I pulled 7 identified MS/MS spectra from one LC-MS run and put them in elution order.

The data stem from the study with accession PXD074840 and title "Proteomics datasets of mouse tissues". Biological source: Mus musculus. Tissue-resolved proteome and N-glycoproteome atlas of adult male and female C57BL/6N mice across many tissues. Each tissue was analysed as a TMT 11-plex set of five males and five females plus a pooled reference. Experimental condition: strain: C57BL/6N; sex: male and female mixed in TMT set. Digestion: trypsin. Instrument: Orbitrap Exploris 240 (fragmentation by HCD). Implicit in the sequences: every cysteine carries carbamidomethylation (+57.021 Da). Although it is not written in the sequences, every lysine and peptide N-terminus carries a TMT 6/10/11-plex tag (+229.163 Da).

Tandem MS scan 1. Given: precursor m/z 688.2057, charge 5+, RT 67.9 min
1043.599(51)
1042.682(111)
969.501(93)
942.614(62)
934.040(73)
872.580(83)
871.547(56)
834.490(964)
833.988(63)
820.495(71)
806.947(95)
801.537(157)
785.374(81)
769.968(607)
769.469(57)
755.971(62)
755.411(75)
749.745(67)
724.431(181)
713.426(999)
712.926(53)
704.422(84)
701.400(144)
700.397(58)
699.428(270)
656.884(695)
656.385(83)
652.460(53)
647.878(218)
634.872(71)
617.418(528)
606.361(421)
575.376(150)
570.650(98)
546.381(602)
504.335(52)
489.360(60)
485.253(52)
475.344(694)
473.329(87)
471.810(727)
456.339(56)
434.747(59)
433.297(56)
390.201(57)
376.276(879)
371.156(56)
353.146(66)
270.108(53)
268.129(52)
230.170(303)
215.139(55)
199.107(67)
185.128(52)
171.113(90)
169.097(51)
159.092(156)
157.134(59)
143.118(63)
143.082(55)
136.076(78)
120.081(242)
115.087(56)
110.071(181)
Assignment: AGNLKPGDTIIEPTSGNTGIGLALAAAVK (confidence 90%)
Formula: C144[13C]12H265N36[15N]3O46
Precursor error: +0.3 ppm
Annotated peaks:
1043.599(51) "unknown"
1042.682(111) "y9"
969.501(93) "unknown"
942.614(62) "b5"
934.040(73) "unknown"
872.580(83) "y7"
871.547(56) "unknown"
834.490(964) "b12^2"
833.988(63) "unknown"
820.495(71) "unknown"
806.947(95) "unknown"
801.537(157) "y6"
785.374(81) "unknown"
769.968(607) "b11^2"
769.469(57) "unknown"
755.971(62) "unknown"
755.411(75) "unknown"
749.745(67) "unknown"
724.431(181) "unknown"
713.426(999) "b10^2"
712.926(53) "unknown"
704.422(84) "b10-H2O^2"
701.400(144) "unknown"
700.397(58) "unknown"
699.428(270) "unknown"
656.884(695) "b9^2"
656.385(83) "unknown"
652.460(53) "unknown"
647.878(218) "b9-H2O^2"
634.872(71) "unknown"
617.418(528) "y4"
606.361(421) "b8^2"
575.376(150) "unknown"
570.650(98) "unknown"
546.381(602) "y3"
504.335(52) "unknown"
489.360(60) "unknown"
485.253(52) "unknown"
475.344(694) "y2"
473.329(87) "unknown"
471.810(727) "b5^2"
456.339(56) "unknown"
434.747(59) "unknown"
433.297(56) "unknown"
390.201(57) "unknown"
376.276(879) "y1"
371.156(56) "internal PGDT"
353.146(66) "unknown"
270.108(53) "internal PGD"
268.129(52) "unknown"
230.170(303) "intact tag"
215.139(55) "internal TI"
199.107(67) "internal PT"
185.128(52) "internal LA"
171.113(90) "internal GI"
169.097(51) "unknown"
159.092(156) "unknown"
157.134(59) "internal LA-CO"
143.118(63) "internal GI-CO"
143.082(55) "internal AA"
136.076(78) "unknown"
120.081(242) "unknown"
115.087(56) "internal AA-CO"
110.071(181) "unknown"

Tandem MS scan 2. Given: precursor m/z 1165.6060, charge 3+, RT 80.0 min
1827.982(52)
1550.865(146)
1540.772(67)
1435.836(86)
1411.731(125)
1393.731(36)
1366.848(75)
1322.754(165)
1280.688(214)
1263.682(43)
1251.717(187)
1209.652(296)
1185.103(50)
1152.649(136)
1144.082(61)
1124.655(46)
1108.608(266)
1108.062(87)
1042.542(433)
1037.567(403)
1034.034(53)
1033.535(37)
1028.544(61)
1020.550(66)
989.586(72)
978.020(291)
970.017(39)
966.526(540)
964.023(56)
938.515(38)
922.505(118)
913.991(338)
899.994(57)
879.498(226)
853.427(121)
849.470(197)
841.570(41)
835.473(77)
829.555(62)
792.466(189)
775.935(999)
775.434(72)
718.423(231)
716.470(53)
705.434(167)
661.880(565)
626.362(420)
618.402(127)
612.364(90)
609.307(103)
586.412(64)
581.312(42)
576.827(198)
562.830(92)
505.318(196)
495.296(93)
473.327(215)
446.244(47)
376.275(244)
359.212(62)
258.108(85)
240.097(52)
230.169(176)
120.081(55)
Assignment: EKLCYVALDFEQEMATAASSSSLEK (confidence 99%)
Formula: C144[13C]12H251N32[15N]3O50S2
Precursor error: +0.9 ppm
Annotated peaks:
1827.982(52) "unknown"
1550.865(146) "b9"
1540.772(67) "y13"
1435.836(86) "b8"
1411.731(125) "y12"
1393.731(36) "unknown"
1366.848(75) "unknown"
1322.754(165) "b7"
1280.688(214) "y11"
1263.682(43) "unknown"
1251.717(187) "b6"
1209.652(296) "y10"
1185.103(50) "b16-H2O^2"
1152.649(136) "b5"
1144.082(61) "unknown"
1124.655(46) "a5"
1108.608(266) "y9"
1108.062(87) "b14^2"
1042.542(433) "b13^2"
1037.567(403) "y8"
1034.034(53) "b13-NH3^2"
1033.535(37) "b13-H2O^2"
1028.544(61) "unknown"
1020.550(66) "unknown"
989.586(72) "b4"
978.020(291) "b12^2"
970.017(39) "unknown"
966.526(540) "y7"
964.023(56) "unknown"
938.515(38) "unknown"
922.505(118) "unknown"
913.991(338) "b11^2"
899.994(57) "unknown"
879.498(226) "y6"
853.427(121) "unknown"
849.470(197) "b10^2"
841.570(41) "unknown"
835.473(77) "unknown"
829.555(62) "b3"
792.466(189) "y5"
775.935(999) "b9^2"
775.434(72) "y5-NH3"
718.423(231) "b8^2"
716.470(53) "b2"
705.434(167) "y4"
661.880(565) "b7^2"
626.362(420) "b6^2"
618.402(127) "y3"
612.364(90) "unknown"
609.307(103) "unknown"
586.412(64) "unknown"
581.312(42) "unknown"
576.827(198) "b5^2"
562.830(92) "unknown"
505.318(196) "y2"
495.296(93) "b4^2"
473.327(215) "unknown"
446.244(47) "unknown"
376.275(244) "y1"
359.212(62) "b1"
258.108(85) "internal EQ"
240.097(52) "internal EQ-H2O"
230.169(176) "intact tag"
120.081(55) "imm. F"

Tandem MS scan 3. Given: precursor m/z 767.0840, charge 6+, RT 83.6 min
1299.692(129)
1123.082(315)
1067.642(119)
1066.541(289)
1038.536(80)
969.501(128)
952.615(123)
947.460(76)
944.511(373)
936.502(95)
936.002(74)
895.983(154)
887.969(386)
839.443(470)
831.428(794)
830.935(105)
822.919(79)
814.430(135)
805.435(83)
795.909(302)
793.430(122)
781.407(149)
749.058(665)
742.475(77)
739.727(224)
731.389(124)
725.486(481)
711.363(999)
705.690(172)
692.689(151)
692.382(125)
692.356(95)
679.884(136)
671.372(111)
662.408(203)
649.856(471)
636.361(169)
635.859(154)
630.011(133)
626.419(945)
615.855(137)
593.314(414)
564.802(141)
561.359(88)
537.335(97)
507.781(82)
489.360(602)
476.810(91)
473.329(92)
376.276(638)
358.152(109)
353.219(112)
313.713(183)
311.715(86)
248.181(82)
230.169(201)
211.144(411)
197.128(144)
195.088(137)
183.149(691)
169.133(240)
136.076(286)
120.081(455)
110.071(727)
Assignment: AFITHGGTNGIYEAIYHGIPVVGIPLFGDQYDNIVHLK (confidence 99%)
Formula: C210[13C]8H328N50[15N]2O57
Precursor error: +0.6 ppm
Annotated peaks:
1299.692(129) "unknown"
1123.082(315) "b19^2"
1067.642(119) "y7"
1066.541(289) "b18^2"
1038.536(80) "unknown"
969.501(128) "b16^2"
952.615(123) "y6"
947.460(76) "unknown"
944.511(373) "y14^2"
936.502(95) "b25^3"
936.002(74) "y14-NH3^2"
895.983(154) "y13^2"
887.969(386) "b15^2"
839.443(470) "y12^2"
831.428(794) "b14^2"
830.935(105) "y12-NH3^2"
822.919(79) "b14-NH3^2"
814.430(135) "b21^3"
805.435(83) "unknown"
795.909(302) "b13^2"
793.430(122) "unknown"
781.407(149) "b20^3"
749.058(665) "b19^3"
742.475(77) "unknown"
739.727(224) "unknown"
731.389(124) "b12^2"
725.486(481) "y4"
711.363(999) "b18^3"
705.690(172) "unknown"
692.689(151) "b17^3+i"
692.382(125) "unknown"
692.356(95) "b17^3"
679.884(136) "y9^2"
671.372(111) "y9-NH3^2"
662.408(203) "b4"
649.856(471) "b11^2"
636.361(169) "unknown"
635.859(154) "unknown"
630.011(133) "y14^3"
626.419(945) "y3"
615.855(137) "y8^2"
593.314(414) "b10^2"
564.802(141) "b9^2"
561.359(88) "b3"
537.335(97) "unknown"
507.781(82) "b8^2"
489.360(602) "y2"
476.810(91) "y6^2"
473.329(92) "unknown"
376.276(638) "y1"
358.152(109) "internal YHG"
353.219(112) "internal PVVG"
313.713(183) "y3^2"
311.715(86) "unknown"
248.181(82) "unknown"
230.169(201) "intact tag"
211.144(411) "internal IP"
197.128(144) "internal PV"
195.088(137) "internal HG"
183.149(691) "internal IP-CO"
169.133(240) "internal PV-CO"
136.076(286) "imm. Y"
120.081(455) "imm. F"
110.071(727) "imm. H"

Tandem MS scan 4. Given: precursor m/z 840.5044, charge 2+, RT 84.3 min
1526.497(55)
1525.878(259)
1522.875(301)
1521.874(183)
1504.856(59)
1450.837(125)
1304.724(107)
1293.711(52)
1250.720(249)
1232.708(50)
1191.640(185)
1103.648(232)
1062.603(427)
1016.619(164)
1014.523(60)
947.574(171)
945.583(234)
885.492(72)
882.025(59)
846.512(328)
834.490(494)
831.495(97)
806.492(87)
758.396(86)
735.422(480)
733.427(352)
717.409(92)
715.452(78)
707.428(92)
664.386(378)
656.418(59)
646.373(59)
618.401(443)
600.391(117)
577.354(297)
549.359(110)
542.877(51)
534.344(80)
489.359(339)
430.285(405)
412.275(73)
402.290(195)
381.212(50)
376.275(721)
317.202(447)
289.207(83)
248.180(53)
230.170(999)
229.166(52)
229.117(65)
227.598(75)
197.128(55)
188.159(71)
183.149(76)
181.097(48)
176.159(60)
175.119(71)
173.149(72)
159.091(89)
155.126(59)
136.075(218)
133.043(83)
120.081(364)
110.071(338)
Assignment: SIFSAVLDELK (confidence 99%)
Formula: C72[13C]8H132N14[15N]2O22
Precursor error: +1.9 ppm
Annotated peaks:
1526.497(55) "unknown"
1525.878(259) "unknown"
1522.875(301) "unknown"
1521.874(183) "unknown"
1504.856(59) "unknown"
1450.837(125) "unknown"
1304.724(107) "b10"
1293.711(52) "unknown"
1250.720(249) "y9"
1232.708(50) "y9-H2O"
1191.640(185) "b9"
1103.648(232) "y8"
1062.603(427) "b8"
1016.619(164) "y7"
1014.523(60) "unknown"
947.574(171) "b7"
945.583(234) "y6"
885.492(72) "unknown"
882.025(59) "unknown"
846.512(328) "y5"
834.490(494) "b6"
831.495(97) "parent-H2O^2"
806.492(87) "a6"
758.396(86) "unknown"
735.422(480) "b5"
733.427(352) "y4"
717.409(92) "b5-H2O"
715.452(78) "unknown"
707.428(92) "a5"
664.386(378) "b4"
656.418(59) "unknown"
646.373(59) "b4-H2O"
618.401(443) "y3"
600.391(117) "y3-H2O"
577.354(297) "b3"
549.359(110) "a3"
542.877(51) "unknown"
534.344(80) "unknown"
489.359(339) "y2"
430.285(405) "b2"
412.275(73) "b2-H2O"
402.290(195) "a2"
381.212(50) "unknown"
376.275(721) "y1"
317.202(447) "b1"
289.207(83) "a1"
248.180(53) "unknown"
230.170(999) "intact tag"
229.166(52) "unknown"
229.117(65) "internal LD"
227.598(75) "unknown"
197.128(55) "unknown"
188.159(71) "unknown"
183.149(76) "unknown"
181.097(48) "unknown"
176.159(60) "unknown"
175.119(71) "unknown"
173.149(72) "unknown"
159.091(89) "unknown"
155.126(59) "unknown"
136.075(218) "unknown"
133.043(83) "unknown"
120.081(364) "imm. F"
110.071(338) "unknown"

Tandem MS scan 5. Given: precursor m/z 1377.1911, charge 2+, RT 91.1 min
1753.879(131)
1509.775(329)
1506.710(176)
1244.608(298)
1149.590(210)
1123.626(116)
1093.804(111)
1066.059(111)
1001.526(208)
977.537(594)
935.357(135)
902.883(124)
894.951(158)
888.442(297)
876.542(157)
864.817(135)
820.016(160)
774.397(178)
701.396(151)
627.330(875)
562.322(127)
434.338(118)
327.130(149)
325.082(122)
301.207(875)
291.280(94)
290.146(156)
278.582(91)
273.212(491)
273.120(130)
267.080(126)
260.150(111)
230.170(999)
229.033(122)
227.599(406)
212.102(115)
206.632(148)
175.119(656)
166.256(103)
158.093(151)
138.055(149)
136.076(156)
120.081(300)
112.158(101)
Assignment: APNDFNLQDFNVGDYIQAVLDR (confidence 99%)
Formula: C120[13C]4H186N31[15N]O39
Precursor error: +0.6 ppm
Annotated peaks:
1753.879(131) "unknown"
1509.775(329) "y13"
1506.710(176) "unknown"
1244.608(298) "b9"
1149.590(210) "y10"
1123.626(116) "unknown"
1093.804(111) "unknown"
1066.059(111) "unknown"
1001.526(208) "b7"
977.537(594) "y8"
935.357(135) "unknown"
902.883(124) "unknown"
894.951(158) "unknown"
888.442(297) "b6"
876.542(157) "unknown"
864.817(135) "unknown"
820.016(160) "unknown"
774.397(178) "b5"
701.396(151) "y6"
627.330(875) "b4"
562.322(127) "unknown"
434.338(118) "unknown"
327.130(149) "internal PND"
325.082(122) "unknown"
301.207(875) "b1"
291.280(94) "unknown"
290.146(156) "y2"
278.582(91) "unknown"
273.212(491) "a1"
273.120(130) "y2-NH3"
267.080(126) "unknown"
260.150(111) "unknown"
230.170(999) "intact tag"
229.033(122) "unknown"
227.599(406) "unknown"
212.102(115) "internal PN"
206.632(148) "unknown"
175.119(656) "y1"
166.256(103) "unknown"
158.093(151) "y1-NH3"
138.055(149) "unknown"
136.076(156) "imm. Y"
120.081(300) "imm. F"
112.158(101) "unknown"

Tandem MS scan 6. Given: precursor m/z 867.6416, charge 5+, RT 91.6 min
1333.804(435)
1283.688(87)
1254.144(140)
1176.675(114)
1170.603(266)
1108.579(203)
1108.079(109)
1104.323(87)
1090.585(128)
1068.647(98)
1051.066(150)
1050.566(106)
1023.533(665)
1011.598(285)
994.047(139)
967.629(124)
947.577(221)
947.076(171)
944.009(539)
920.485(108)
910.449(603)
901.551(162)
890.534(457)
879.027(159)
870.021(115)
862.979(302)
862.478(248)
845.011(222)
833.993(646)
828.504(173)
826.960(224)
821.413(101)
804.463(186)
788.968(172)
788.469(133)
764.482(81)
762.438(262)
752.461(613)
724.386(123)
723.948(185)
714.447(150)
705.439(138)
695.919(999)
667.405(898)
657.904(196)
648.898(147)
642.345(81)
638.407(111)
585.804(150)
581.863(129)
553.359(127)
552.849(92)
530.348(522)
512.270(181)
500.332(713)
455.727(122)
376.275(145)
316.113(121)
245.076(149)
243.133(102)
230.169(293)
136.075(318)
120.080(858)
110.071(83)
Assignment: FAFEEGLFLMADEVYQDNVYAEGSQFHSFKK (confidence 90%)
Formula: C193[13C]12H296N41[15N]3O57S
Precursor error: +1.5 ppm
Annotated peaks:
1333.804(435) "unknown"
1283.688(87) "b9"
1254.144(140) "unknown"
1176.675(114) "unknown"
1170.603(266) "b8"
1108.579(203) "y15^2+i"
1108.079(109) "y15^2"
1104.323(87) "unknown"
1090.585(128) "unknown"
1068.647(98) "unknown"
1051.066(150) "y14^2+i"
1050.566(106) "y14^2"
1023.533(665) "b7"
1011.598(285) "unknown"
994.047(139) "unknown"
967.629(124) "y4"
947.577(221) "unknown"
947.076(171) "unknown"
944.009(539) "y12^2"
920.485(108) "unknown"
910.449(603) "b6"
901.551(162) "unknown"
890.534(457) "unknown"
879.027(159) "unknown"
870.021(115) "unknown"
862.979(302) "y11^2+i"
862.478(248) "y11^2"
845.011(222) "unknown"
833.993(646) "unknown"
828.504(173) "unknown"
826.960(224) "y10^2"
821.413(101) "unknown"
804.463(186) "unknown"
788.968(172) "unknown"
788.469(133) "unknown"
764.482(81) "unknown"
762.438(262) "y9^2"
752.461(613) "unknown"
724.386(123) "b4"
723.948(185) "unknown"
714.447(150) "unknown"
705.439(138) "unknown"
695.919(999) "unknown"
667.405(898) "unknown"
657.904(196) "unknown"
648.898(147) "unknown"
642.345(81) "unknown"
638.407(111) "unknown"
585.804(150) "unknown"
581.863(129) "unknown"
553.359(127) "unknown"
552.849(92) "y5^2"
530.348(522) "unknown"
512.270(181) "unknown"
500.332(713) "unknown"
455.727(122) "unknown"
376.275(145) "y1"
316.113(121) "internal EEG"
245.076(149) "unknown"
243.133(102) "unknown"
230.169(293) "intact tag"
136.075(318) "imm. Y"
120.080(858) "imm. F"
110.071(83) "imm. H"

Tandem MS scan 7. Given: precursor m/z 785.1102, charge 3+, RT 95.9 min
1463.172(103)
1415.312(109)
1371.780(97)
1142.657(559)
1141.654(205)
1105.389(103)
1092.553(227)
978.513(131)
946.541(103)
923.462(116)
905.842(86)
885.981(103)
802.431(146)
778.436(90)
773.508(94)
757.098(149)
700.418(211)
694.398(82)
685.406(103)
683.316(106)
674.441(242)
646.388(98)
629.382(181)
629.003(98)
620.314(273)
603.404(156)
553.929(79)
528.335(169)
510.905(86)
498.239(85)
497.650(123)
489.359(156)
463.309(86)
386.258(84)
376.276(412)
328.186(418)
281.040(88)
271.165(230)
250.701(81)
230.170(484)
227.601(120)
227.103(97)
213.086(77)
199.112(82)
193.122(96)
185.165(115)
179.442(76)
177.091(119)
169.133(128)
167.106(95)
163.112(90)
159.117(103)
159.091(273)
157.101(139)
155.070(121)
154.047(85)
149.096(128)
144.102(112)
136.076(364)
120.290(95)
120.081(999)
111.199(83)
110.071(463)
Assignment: NLATAYDNFVELVANLK (confidence 99%)
Formula: C102[13C]8H175N23[15N]2O31
Precursor error: -0.3 ppm
Annotated peaks:
1463.172(103) "unknown"
1415.312(109) "unknown"
1371.780(97) "unknown"
1142.657(559) "unknown"
1141.654(205) "unknown"
1105.389(103) "unknown"
1092.553(227) "b8"
978.513(131) "b7"
946.541(103) "unknown"
923.462(116) "unknown"
905.842(86) "unknown"
885.981(103) "unknown"
802.431(146) "unknown"
778.436(90) "unknown"
773.508(94) "y5"
757.098(149) "unknown"
700.418(211) "b5"
694.398(82) "unknown"
685.406(103) "unknown"
683.316(106) "unknown"
674.441(242) "y4"
646.388(98) "unknown"
629.382(181) "b4"
629.003(98) "unknown"
620.314(273) "unknown"
603.404(156) "y3"
553.929(79) "unknown"
528.335(169) "b3"
510.905(86) "unknown"
498.239(85) "unknown"
497.650(123) "unknown"
489.359(156) "y2"
463.309(86) "unknown"
386.258(84) "unknown"
376.276(412) "y1"
328.186(418) "unknown"
281.040(88) "unknown"
271.165(230) "unknown"
250.701(81) "unknown"
230.170(484) "intact tag"
227.601(120) "unknown"
227.103(97) "unknown"
213.086(77) "unknown"
199.112(82) "unknown"
193.122(96) "unknown"
185.165(115) "unknown"
179.442(76) "unknown"
177.091(119) "unknown"
169.133(128) "unknown"
167.106(95) "unknown"
163.112(90) "unknown"
159.117(103) "unknown"
159.091(273) "unknown"
157.101(139) "unknown"
155.070(121) "unknown"
154.047(85) "unknown"
149.096(128) "unknown"
144.102(112) "unknown"
136.076(364) "imm. Y"
120.290(95) "unknown"
120.081(999) "imm. F"
111.199(83) "unknown"
110.071(463) "unknown"